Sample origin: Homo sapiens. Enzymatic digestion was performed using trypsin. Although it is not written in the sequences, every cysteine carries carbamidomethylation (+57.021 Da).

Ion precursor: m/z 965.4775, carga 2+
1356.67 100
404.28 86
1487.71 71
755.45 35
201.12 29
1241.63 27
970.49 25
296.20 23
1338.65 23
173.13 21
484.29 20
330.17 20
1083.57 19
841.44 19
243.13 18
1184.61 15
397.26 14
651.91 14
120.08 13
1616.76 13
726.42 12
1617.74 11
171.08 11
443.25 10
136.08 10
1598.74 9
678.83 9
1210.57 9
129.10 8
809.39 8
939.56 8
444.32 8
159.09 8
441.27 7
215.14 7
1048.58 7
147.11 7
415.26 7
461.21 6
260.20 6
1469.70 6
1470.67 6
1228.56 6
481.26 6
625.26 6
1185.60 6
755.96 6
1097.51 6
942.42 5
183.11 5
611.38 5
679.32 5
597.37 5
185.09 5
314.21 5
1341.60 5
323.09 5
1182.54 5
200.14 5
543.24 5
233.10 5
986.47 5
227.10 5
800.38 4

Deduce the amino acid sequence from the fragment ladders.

The uncharged mass of the precursor at m/z 965.4775 (2+) is 1928.940 Da.

y series from the C-terminal end, starting value H2O + H+ (19.018):
y1 147.11: +128.09 = K
y2 260.20: +113.09 = L/I
y3 397.26: +137.06 = H
y4 484.29: +87.03 = S
y5 597.37: +113.08 = L/I
y6 726.42: +129.05 = tentatively E
y7 841.44: +115.02 = D
y8 970.49: +129.05 = E
y9 1083.57: +113.08 = L/I
y10 1184.61: +101.04 = T
y11 1241.63: +57.02 = G
y12 1356.67: +115.04 = tentatively D
y13 1487.71: +131.04 = M
y14 1616.76: +129.05 = E
Whole peptide (MH+) minus the last y ion: 313.19 = a gap that this step does not resolve

b series from the N-terminal end, starting value H+ (1.007):
b2 201.12: +200.11 = a gap that fits L/I + S, or T + V (order open)
b3 314.21: +113.09 = L/I
b4 443.25: +129.04 = E

Combined: [200.11 Da]LEM[115.04 Da]GTLED[129.05 Da]LSHLK. These steps give only the mass of each gap. Any L could be I.

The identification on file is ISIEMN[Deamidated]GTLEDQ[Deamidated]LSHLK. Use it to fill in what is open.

200.11 = IS (calculated 200.116)
115.04 = N[Deamidated] (calculated 115.027)
129.05 = Q[Deamidated] (calculated 129.043)
Calculated mass 1928.940 Da; observed 1928.940 Da.

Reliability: 0.99
Peak assignments: y1-H2O = 129.10, y1 = 147.11, a2 = 173.13, b2-H2O = 183.11, b2 = 201.12, internal TL = 215.14, internal IE = 243.13, y2 = 260.20, b3-H2O = 296.20, b3 = 314.21, internal SIE = 330.17, y3 = 397.26, a4 = 415.26, b4 = 443.25, y4 = 484.29, y5 = 597.37, y12++ = 678.83, y6 = 726.42, y7 = 841.44, y8 = 970.49, y9 = 1083.57, y10 = 1184.61, y11 = 1241.63, y12-H2O = 1338.65, y12 = 1356.67, y13-H2O = 1469.70, y13-NH3 = 1470.67, y13 = 1487.71, y14-H2O = 1598.74, y14 = 1616.76